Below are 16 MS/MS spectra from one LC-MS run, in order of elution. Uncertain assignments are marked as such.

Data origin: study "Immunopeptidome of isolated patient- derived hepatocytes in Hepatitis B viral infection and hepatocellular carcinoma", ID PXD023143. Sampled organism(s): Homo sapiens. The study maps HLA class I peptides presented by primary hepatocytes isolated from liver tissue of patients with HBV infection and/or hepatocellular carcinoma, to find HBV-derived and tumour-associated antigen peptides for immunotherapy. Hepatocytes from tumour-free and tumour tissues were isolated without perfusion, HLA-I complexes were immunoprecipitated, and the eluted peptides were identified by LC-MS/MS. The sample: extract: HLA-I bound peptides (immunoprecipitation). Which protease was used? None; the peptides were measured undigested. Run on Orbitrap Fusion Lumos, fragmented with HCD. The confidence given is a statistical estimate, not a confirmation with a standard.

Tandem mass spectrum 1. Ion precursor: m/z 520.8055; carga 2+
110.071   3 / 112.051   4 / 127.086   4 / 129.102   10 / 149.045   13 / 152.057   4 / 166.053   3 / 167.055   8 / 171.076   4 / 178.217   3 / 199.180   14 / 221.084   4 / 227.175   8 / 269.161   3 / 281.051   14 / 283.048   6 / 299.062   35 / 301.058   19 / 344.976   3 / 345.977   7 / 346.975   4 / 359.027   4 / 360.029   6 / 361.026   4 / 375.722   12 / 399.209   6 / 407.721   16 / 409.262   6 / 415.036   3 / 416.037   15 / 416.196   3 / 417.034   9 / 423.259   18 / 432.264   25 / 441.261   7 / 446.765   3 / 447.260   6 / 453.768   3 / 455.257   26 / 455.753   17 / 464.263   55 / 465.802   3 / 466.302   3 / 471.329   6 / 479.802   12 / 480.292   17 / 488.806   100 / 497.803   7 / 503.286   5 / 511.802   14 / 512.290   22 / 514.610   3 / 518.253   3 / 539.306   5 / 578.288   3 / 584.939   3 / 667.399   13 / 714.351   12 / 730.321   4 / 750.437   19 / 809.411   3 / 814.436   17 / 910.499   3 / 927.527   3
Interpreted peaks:
imm(H): 110.07
a2: 199.18
b2: 227.18
y2: 269.16
y6-CH4SO²⁺: 375.72
y6-NH3²⁺: 399.21
y6²⁺: 407.72
y7-CH4SO²⁺: 432.26
b7²⁺: 455.26
y7-NH3²⁺: 455.75
y7²⁺: 464.26
p-CH4SO²⁺: 488.81
p-H2O²⁺: 511.80
p-NH3²⁺: 512.29
y4: 539.31
y5: 667.40
y6-CH4SO: 750.44
y6: 814.44
y7-NH3: 910.50
y7: 927.53
Match: ILM[Oxidation]KRNHL - secure, 99%
Elemental formula: C45H81N15O11S; Measured neutral mass: 1039.596 Da; Order not shown by the fragments: R5-N6

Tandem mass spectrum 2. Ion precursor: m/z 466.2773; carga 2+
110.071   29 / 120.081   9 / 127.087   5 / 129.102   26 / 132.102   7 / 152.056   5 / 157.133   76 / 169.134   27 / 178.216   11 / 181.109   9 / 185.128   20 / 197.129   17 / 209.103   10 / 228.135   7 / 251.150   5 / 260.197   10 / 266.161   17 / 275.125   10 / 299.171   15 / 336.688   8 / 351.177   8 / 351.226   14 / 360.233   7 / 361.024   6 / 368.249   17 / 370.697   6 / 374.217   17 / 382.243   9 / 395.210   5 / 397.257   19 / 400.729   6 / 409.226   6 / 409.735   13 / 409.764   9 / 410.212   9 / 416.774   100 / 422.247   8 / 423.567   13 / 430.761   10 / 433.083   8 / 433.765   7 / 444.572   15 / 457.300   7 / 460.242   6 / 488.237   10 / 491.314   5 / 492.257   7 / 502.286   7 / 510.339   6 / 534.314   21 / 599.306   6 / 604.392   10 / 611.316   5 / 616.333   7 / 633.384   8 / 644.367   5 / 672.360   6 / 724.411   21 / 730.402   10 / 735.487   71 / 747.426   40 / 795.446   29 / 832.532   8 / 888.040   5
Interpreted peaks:
imm(H): 110.07
y1: 132.10
a2: 157.13
b2: 185.13
y2: 260.20
b3: 299.17
b6²⁺: 336.69
internal NVH: 351.18
y6²⁺: 374.22
y3: 397.26
b7²⁺: 400.73
y7-NH3²⁺: 422.25
y7²⁺: 430.76
internal NVHH: 488.24
internal VHHK: 502.29
y4: 534.31
y5: 633.38
a6: 644.37
b6: 672.36
y6-NH3: 730.40
y6: 747.43
Match: ALNVHHKL - secure, 99%
Elemental formula: C42H70N14O10; Species: Homo sapiens; Measured neutral mass: 930.540 Da; Order not shown by the fragments: none

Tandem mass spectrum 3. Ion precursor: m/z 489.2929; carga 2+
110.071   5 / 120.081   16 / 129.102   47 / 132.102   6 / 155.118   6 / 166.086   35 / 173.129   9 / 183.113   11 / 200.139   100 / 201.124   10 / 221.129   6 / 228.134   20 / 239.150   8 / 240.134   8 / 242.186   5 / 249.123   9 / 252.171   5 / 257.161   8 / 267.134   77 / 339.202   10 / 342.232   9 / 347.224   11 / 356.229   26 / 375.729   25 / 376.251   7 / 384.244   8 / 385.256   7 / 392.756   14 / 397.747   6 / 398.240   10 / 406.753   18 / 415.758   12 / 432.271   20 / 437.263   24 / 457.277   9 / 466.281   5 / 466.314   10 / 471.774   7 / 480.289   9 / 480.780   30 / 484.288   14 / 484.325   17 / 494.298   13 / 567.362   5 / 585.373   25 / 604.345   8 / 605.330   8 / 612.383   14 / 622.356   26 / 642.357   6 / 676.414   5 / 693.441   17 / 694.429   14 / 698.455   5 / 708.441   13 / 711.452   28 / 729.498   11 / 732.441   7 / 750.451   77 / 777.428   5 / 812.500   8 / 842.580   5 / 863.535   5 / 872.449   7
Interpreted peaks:
imm(F): 120.08
y1: 166.09
internal VT-CO: 173.13
internal VT-H2O: 183.11
a2: 200.14
internal VT: 201.12
b2: 228.13
internal LK: 242.19
y2-H2O: 249.12
internal KQ: 257.16
y2: 267.13
b3-NH3: 339.20
b6-H2O²⁺: 347.22
b3: 356.23
y6²⁺: 375.73
internal KQK: 385.26
b7-H2O²⁺: 397.75
b7-NH3²⁺: 398.24
b7²⁺: 406.75
y7²⁺: 432.27
internal QKVT: 457.28
b4-H2O: 466.28
p-H2O²⁺: 480.29
p-NH3²⁺: 480.78
b4: 484.29
internal KQKV: 484.33
y4: 494.30
y5-H2O: 604.35
y5-NH3: 605.33
b5: 612.38
y5: 622.36
b6-H2O: 693.44
b6-NH3: 694.43
b6: 711.45
y6-H2O: 732.44
y6: 750.45
b7: 812.50
y7: 863.54
Match: NLKQKVTF - probable, 95%
Elemental formula: C45H76N12O12; Species: Homo sapiens; Measured neutral mass: 976.571 Da; Order not shown by the fragments: none

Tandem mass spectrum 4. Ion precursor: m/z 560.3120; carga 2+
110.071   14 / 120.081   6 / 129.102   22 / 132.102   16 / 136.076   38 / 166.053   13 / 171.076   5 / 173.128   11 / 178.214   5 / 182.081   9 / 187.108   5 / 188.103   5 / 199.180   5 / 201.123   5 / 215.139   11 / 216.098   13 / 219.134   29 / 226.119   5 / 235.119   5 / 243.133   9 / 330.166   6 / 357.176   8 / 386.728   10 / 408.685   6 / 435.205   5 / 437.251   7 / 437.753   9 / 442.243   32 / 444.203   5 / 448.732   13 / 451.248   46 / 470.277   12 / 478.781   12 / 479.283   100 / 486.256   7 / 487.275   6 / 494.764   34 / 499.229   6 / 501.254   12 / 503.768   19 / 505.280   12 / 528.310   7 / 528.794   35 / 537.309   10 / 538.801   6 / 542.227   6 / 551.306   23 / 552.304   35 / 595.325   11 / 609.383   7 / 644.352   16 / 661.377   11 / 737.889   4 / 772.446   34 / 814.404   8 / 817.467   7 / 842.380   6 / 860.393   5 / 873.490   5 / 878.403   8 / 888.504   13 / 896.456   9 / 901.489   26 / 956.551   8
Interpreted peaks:
y1: 132.10
imm(Y): 136.08
y2-H2O: 201.12
y2: 219.13
y3-H2O: 330.17
b6²⁺: 386.73
b7-H2O²⁺: 442.24
b7²⁺: 451.25
y8²⁺: 478.78
b8-NH3²⁺: 486.26
b8²⁺: 494.76
p-H2O²⁺: 551.31
internal PRINK: 609.38
b5: 644.35
b6: 772.45
a7: 873.49
b7: 901.49
y8: 956.55
Match: YPRINKESL - secure, 99%
Elemental formula: C50H82N14O15; Species: Homo sapiens; Measured neutral mass: 1118.609 Da; Order not shown by the fragments: P2-N5

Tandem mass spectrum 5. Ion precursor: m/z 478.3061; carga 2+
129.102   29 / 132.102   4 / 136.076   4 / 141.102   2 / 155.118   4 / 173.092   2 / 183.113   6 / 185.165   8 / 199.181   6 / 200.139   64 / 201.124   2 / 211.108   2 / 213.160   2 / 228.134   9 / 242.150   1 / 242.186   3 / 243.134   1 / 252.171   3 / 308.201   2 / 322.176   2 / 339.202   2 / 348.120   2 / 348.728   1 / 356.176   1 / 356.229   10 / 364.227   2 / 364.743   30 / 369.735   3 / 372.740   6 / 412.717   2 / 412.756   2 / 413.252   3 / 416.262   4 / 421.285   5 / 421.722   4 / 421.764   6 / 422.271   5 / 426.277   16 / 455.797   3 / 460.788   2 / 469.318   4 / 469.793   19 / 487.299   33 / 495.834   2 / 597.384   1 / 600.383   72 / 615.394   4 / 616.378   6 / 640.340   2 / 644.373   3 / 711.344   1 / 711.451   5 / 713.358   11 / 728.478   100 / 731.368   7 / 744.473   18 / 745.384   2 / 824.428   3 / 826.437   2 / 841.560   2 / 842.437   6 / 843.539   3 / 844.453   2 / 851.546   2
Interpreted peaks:
y1: 132.10
a2: 200.14
b2-NH3: 211.11
b2: 228.13
y2-H2O: 242.15
internal IK: 242.19
y2-NH3: 243.13
b3-NH3: 339.20
b6²⁺: 348.73
b3: 356.23
y6²⁺: 364.74
b7²⁺: 412.76
y3: 416.26
y7²⁺: 421.29
b4: 469.32
p-NH3²⁺: 469.79
y4: 487.30
y5: 600.38
y6-NH3: 711.45
y6: 728.48
y7: 841.56
Match: NIKLARQL - secure, 99%
Elemental formula: C42H78N14O11; Measured neutral mass: 954.598 Da; Order not shown by the fragments: none
Likely also present: LPARDSPSL (2+, m/z 478.26): b6 640.34, y7 745.38, b8 824.43, y8 842.44

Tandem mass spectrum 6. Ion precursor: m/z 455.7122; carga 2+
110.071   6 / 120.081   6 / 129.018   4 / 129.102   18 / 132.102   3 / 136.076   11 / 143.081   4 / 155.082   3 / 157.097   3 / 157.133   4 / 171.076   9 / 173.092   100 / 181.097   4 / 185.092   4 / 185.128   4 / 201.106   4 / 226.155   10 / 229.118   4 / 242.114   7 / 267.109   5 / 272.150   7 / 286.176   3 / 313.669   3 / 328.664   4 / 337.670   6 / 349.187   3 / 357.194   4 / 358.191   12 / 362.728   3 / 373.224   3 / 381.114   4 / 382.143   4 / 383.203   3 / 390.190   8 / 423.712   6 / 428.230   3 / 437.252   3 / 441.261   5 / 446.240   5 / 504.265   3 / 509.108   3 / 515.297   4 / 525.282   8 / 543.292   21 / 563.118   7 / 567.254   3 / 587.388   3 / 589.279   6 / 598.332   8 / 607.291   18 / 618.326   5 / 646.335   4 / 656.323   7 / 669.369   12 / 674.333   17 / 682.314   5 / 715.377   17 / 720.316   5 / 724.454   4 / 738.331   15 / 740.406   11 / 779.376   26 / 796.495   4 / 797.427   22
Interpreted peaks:
imm(F): 120.08
y2-H2O: 155.08
y2: 173.09
a2: 201.11
b3: 357.19
y7-CH4SO²⁺: 358.19
internal PKF: 373.22
internal FSM[Oxidation]: 382.14
y7²⁺: 390.19
p-CH4SO²⁺: 423.71
b4: 504.27
internal PKFSM[Oxidation]: 607.29
y6-CH4SO: 618.33
b6-CH4SO: 674.33
y6: 682.31
y7-CH4SO: 715.38
b6-H2O: 720.32
b6: 738.33
y7: 779.38
Match: MPKFSM[Oxidation]PG - secure, 98%
Elemental formula: C40H63N9O11S2; Species: Homo sapiens; Measured neutral mass: 909.410 Da; Order not shown by the fragments: S5-M6, P7-G8

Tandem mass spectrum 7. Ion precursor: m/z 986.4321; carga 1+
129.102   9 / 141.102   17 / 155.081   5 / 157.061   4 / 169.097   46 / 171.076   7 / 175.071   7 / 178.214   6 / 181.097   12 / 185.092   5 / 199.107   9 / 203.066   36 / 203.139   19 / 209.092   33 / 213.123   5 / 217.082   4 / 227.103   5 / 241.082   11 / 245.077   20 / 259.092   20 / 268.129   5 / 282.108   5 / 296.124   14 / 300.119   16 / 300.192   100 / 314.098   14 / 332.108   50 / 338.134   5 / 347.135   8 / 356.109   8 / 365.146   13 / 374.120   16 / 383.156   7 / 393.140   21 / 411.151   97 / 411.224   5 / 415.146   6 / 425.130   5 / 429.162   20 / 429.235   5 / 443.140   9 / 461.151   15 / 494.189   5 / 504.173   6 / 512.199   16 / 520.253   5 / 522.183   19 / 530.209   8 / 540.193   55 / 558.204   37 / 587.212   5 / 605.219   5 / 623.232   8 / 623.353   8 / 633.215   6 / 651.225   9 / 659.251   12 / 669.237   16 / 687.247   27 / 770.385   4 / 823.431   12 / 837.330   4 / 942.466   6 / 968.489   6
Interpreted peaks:
a2: 199.11
y2: 203.14
b2: 227.10
internal PSD-H2O: 282.11
internal PSD: 300.12
y3: 300.19
internal SDE-H2O: 314.10
internal SDE: 332.11
internal DEE-H2O: 356.11
internal DEE: 374.12
b4-H2O: 411.15
y4-H2O: 411.22
b4: 429.16
y4: 429.24
internal SDEE: 461.15
a5: 530.21
b5-H2O: 540.19
b5: 558.20
a6: 659.25
b6-H2O: 669.24
b6: 687.25
b8-H2O: 837.33
Match: EPSDEEPAL - secure, 99%
Elemental formula: C41H63N9O19; Species: Homo sapiens; Measured neutral mass: 985.425 Da; Order not shown by the fragments: E1-P2, S3-D4, A8-L9

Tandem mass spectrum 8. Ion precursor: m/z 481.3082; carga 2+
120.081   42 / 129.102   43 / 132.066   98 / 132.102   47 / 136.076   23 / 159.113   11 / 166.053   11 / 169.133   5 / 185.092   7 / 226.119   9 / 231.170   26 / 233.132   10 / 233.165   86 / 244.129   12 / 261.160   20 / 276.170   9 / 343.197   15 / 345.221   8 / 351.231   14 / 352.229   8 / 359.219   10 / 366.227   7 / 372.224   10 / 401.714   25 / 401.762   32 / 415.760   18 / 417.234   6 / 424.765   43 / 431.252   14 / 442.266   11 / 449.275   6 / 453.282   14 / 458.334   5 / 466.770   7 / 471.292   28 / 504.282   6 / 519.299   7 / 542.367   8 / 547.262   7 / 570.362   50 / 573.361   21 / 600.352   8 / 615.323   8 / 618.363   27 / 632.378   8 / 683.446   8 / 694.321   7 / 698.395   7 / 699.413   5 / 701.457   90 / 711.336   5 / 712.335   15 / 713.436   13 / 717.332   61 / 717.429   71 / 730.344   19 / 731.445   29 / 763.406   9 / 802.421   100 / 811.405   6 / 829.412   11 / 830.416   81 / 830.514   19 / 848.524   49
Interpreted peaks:
imm(F): 120.08
y1: 132.10
y2: 231.17
a2: 233.17
b4-NH3²⁺: 244.13
b2: 261.16
internal DKV: 343.20
y6²⁺: 351.23
b6²⁺: 366.23
b3-NH3: 372.22
b7²⁺: 415.76
y7²⁺: 424.77
internal DKVV: 442.27
y4: 458.33
internal KDKV: 471.29
b4: 504.28
y5: 573.36
b5: 632.38
y6-H2O: 683.45
y6: 701.46
b6-H2O: 713.44
b6: 731.45
b7: 830.51
y7: 848.52
Match: LFKDKVVL - uncertain, 60% or IFKDKVVL - outside chance, 35%
These differ only by I and L, which have the same mass.
Measured neutral mass: 960.602 Da

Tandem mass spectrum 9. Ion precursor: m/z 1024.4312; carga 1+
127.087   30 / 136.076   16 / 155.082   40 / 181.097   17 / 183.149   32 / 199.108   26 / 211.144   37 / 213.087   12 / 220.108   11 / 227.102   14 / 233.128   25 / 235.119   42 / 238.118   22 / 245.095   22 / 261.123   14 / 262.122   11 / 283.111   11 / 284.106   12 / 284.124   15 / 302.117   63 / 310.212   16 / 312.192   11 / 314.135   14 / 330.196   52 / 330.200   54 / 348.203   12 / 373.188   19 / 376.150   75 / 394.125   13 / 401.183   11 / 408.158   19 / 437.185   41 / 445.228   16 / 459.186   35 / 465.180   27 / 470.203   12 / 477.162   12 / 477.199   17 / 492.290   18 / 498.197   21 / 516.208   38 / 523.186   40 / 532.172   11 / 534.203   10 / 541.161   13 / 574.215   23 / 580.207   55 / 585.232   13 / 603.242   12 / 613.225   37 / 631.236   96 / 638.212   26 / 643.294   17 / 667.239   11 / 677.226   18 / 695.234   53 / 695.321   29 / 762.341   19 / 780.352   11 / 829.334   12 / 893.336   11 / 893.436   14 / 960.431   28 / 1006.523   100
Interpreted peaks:
a2: 127.09
imm(Y): 136.08
b2: 155.08
b3-CH4SO: 238.12
b3: 302.12
y3-H2O: 312.19
internal DPT: 314.14
y3: 330.20
internal YDD: 394.13
b4-CH4SO: 401.18
internal PM[Oxidation]Y: 408.16
a4: 437.19
y4: 445.23
b4: 465.18
b5-CH4SO: 516.21
internal PM[Oxidation]YD: 523.19
internal M[Oxidation]YDD: 541.16
b5: 580.21
b6-CH4SO: 631.24
internal PM[Oxidation]YDD: 638.21
a6: 667.24
b6-H2O: 677.23
b6: 695.23
b8-CH4SO: 829.33
b8: 893.34
p-CH4SO: 960.43
Match: GPM[Oxidation]YDDPTL - secure, 99%
Elemental formula: C44H65N9O17S; Species: Homo sapiens; Measured neutral mass: 1023.424 Da; Order not shown by the fragments: G1-P2, P7-T8

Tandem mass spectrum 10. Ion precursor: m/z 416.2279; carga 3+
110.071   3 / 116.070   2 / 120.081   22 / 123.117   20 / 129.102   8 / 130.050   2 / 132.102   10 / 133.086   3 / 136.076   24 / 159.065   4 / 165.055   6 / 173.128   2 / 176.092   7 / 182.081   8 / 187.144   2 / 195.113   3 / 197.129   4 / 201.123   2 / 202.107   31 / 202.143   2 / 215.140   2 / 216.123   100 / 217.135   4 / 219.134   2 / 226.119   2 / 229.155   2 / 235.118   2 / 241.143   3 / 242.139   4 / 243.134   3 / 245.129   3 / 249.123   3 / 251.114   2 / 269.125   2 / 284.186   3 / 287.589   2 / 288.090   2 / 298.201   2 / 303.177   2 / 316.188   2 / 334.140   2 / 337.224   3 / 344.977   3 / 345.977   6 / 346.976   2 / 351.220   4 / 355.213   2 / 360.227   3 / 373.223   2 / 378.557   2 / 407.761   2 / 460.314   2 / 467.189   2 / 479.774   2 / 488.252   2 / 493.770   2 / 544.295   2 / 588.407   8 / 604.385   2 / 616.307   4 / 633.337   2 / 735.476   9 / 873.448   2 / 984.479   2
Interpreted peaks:
imm(F): 120.08
y1: 132.10
y2-H2O: 243.13
y5²⁺: 316.19
b3-H2O: 355.21
b3: 373.22
b4: 488.25
b8²⁺: 493.77
b5: 616.31
b7: 873.45
Match: KPFDQKELEL - probable, 90%
Elemental formula: C57H91N13O18; Species: Homo sapiens; Measured neutral mass: 1245.662 Da; Order not shown by the fragments: K1-F3, K6-E7

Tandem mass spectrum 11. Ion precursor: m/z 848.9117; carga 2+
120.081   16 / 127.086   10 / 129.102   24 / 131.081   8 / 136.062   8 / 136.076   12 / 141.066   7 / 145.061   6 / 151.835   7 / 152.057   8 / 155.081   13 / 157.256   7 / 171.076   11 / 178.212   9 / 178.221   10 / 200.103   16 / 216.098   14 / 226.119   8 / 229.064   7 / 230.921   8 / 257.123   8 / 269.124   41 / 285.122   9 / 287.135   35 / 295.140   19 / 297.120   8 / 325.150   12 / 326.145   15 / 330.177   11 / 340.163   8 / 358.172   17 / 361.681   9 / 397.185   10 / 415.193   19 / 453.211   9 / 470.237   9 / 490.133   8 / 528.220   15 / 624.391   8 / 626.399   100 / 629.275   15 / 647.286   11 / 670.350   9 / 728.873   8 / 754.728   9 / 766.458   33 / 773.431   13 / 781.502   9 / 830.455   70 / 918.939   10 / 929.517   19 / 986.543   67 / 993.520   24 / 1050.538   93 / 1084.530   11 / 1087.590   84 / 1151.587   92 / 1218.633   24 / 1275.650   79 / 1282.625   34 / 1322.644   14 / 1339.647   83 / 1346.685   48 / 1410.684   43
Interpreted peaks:
a2: 131.08
imm(Y): 136.08
b2-H2O: 141.07
internal QA: 200.10
internal SQ: 216.10
internal QAG: 257.12
b3-H2O: 269.12
b3: 287.14
a4: 330.18
b4-H2O: 340.16
b4: 358.17
b5-H2O: 397.19
b5: 415.19
b6-H2O: 528.22
y5: 626.40
b7-H2O: 629.28
b7: 647.29
y7-CH4SO: 766.46
y6: 773.43
y7: 830.46
y8-CH4SO: 929.52
y9-CH4SO: 986.54
y8: 993.52
y9: 1050.54
y10-CH4SO: 1087.59
y10: 1151.59
y11-CH4SO: 1218.63
y12-CH4SO: 1275.65
y11: 1282.63
y12: 1339.65
y13-CH4SO: 1346.69
y13: 1410.68
Match: ASQAGMTGYGM[Oxidation]PRQIL - secure, 99%
Elemental formula: C71H117N21O23S2; Species: Homo sapiens; Measured neutral mass: 1695.809 Da; Order not shown by the fragments: A1-Q3, P12-L16

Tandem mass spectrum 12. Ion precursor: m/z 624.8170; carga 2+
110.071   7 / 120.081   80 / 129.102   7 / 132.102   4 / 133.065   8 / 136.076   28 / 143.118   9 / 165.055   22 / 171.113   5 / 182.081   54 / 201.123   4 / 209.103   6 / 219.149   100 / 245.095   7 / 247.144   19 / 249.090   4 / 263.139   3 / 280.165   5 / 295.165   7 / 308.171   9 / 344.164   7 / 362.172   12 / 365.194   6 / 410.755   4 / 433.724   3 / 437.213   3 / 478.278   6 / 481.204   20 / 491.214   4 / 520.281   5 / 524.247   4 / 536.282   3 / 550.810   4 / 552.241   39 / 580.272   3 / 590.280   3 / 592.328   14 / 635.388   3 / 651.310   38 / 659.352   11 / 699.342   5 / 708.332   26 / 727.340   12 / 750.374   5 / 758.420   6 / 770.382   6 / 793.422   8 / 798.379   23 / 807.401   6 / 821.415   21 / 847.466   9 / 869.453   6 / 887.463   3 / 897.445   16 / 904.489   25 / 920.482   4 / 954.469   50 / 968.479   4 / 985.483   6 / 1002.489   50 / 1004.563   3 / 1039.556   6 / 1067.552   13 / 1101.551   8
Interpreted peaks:
imm(H): 110.07
imm(F): 120.08
imm(Y): 136.08
internal AV-CO: 143.12
internal AV: 171.11
y1: 182.08
internal HA: 209.10
a2: 219.15
b2: 247.14
y2: 295.17
internal VHA: 308.17
b3-H2O: 344.16
b3: 362.17
internal HAVG: 365.19
internal EVHA: 437.21
internal DEVH: 481.20
b4: 491.21
b5: 590.28
y6: 659.35
a6: 699.34
b6: 727.34
y7: 758.42
a7: 770.38
b7: 798.38
y8-H2O: 869.45
y8: 887.46
b8: 897.45
b9: 954.47
y9: 1002.49
a10: 1039.56
b10: 1067.55
y10: 1101.55
Match: FVDEVHAVGLY - secure, 99%
Elemental formula: C59H85N13O17; Measured neutral mass: 1247.619 Da; Order not shown by the fragments: none

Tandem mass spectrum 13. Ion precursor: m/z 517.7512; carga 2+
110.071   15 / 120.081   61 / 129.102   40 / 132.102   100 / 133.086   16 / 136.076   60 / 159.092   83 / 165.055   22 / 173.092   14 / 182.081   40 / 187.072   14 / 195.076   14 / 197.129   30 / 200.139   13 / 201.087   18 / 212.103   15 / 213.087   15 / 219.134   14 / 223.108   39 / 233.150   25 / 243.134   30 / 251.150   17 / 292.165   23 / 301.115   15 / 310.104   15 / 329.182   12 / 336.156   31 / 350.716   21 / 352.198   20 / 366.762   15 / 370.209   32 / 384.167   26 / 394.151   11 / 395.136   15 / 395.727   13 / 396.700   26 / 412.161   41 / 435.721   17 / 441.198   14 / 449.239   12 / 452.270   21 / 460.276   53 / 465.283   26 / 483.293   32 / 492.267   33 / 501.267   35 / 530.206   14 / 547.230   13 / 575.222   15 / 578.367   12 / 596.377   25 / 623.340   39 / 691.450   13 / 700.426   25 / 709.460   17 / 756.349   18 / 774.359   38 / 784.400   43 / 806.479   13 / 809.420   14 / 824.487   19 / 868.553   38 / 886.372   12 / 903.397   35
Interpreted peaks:
y1: 132.10
imm(Y): 136.08
imm(W): 159.09
y2-H2O: 243.13
internal KAE: 329.18
a3: 384.17
b3-H2O: 394.15
b3-NH3: 395.14
y6-NH3²⁺: 396.70
b3: 412.16
y4: 460.28
a4: 547.23
b4: 575.22
y5: 623.34
b6-H2O: 756.35
b6: 774.36
y6: 809.42
b7-NH3: 886.37
b7: 903.40
Match: [Gln->pyro-Glu]-QNWYKAEL - secure, 99%
Elemental formula: C49H67N11O14; Measured neutral mass: 1033.488 Da; Order not shown by the fragments: Q1-N2, K5-A6
Likely also present: NPDLLLHTL (2+, m/z 518.30): b2 212.10, y2 233.15, y3 370.21, y4 483.29, y5 596.38, y6 709.46, y7 824.49

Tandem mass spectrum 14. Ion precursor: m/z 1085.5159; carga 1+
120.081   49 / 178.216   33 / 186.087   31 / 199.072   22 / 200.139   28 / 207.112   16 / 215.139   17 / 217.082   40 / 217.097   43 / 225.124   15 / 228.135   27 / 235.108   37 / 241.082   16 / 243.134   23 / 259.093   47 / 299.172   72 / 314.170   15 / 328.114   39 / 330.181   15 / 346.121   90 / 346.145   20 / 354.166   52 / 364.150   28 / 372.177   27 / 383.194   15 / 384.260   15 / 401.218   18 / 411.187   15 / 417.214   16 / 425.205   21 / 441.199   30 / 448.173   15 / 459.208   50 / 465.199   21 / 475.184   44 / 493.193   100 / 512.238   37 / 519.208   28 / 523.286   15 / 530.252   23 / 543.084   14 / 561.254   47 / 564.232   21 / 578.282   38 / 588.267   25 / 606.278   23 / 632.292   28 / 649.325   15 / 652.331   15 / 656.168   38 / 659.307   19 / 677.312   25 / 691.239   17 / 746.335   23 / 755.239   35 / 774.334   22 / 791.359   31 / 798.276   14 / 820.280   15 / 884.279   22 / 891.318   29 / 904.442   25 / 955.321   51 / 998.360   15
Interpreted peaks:
imm(F): 120.08
a2: 207.11
b2: 235.11
internal LAN: 299.17
internal ELA: 314.17
internal EEL-H2O: 354.17
b3: 364.15
internal EEL: 372.18
internal SEEL: 459.21
a4: 465.20
b4-H2O: 475.18
b4: 493.19
a5: 578.28
b5-H2O: 588.27
b5: 606.28
b6-H2O: 659.31
b6: 677.31
b7-NH3: 774.33
b7: 791.36
b8: 904.44
Match: FSEELANLY - secure, 99%
Elemental formula: C50H72N10O17; Species: Homo sapiens; Measured neutral mass: 1084.509 Da; Order not shown by the fragments: F1-S2

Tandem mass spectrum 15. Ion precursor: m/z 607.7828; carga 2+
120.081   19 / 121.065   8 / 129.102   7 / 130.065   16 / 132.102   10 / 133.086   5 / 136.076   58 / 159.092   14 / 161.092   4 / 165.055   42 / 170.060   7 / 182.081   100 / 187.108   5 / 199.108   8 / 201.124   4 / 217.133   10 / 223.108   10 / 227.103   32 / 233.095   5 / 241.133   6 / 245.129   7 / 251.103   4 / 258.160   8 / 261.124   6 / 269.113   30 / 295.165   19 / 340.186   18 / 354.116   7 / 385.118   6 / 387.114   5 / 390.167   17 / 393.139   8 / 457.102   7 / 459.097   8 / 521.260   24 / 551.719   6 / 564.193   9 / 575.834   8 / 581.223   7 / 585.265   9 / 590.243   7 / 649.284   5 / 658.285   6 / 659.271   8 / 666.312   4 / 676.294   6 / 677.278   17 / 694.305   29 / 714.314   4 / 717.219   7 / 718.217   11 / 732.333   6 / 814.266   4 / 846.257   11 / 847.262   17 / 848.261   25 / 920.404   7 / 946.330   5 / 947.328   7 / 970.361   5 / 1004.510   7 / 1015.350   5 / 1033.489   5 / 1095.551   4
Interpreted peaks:
imm(Y): 136.08
a2: 161.09
y1: 182.08
y2: 295.17
internal LPE: 340.19
internal YDN: 393.14
y4: 521.26
b5-NH3: 564.19
b5: 581.22
a6: 666.31
b6-H2O: 676.29
b6-NH3: 677.28
b6: 694.31
b8: 920.40
b9: 1033.49
Match: STYDNLPELY - probable, 90%
Elemental formula: C55H79N11O20; Species: Homo sapiens; Measured neutral mass: 1213.551 Da; Order not shown by the fragments: S1-N5, P7-E8

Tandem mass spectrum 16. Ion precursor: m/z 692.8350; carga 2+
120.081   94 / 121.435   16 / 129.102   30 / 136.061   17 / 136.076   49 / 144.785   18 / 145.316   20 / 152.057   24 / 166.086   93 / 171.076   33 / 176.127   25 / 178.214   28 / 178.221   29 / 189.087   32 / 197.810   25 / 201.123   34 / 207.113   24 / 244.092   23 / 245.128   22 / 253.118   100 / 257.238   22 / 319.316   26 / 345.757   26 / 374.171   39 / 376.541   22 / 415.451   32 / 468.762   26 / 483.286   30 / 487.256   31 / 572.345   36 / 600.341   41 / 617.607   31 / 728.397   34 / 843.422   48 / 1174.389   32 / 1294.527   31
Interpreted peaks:
imm(F): 120.08
y1: 166.09
internal TS-H2O: 171.08
internal TS: 189.09
internal QD: 244.09
b2: 245.13
y2: 253.12
b3: 374.17
b4: 487.26
a5: 572.35
b5: 600.34
b6: 728.40
b7: 843.42
Match: FPELIQDTSTSF - secure, 99%
Elemental formula: C63H93N13O22; Species: Homo sapiens; Measured neutral mass: 1383.655 Da; Order not shown by the fragments: F1-P2, T8-T10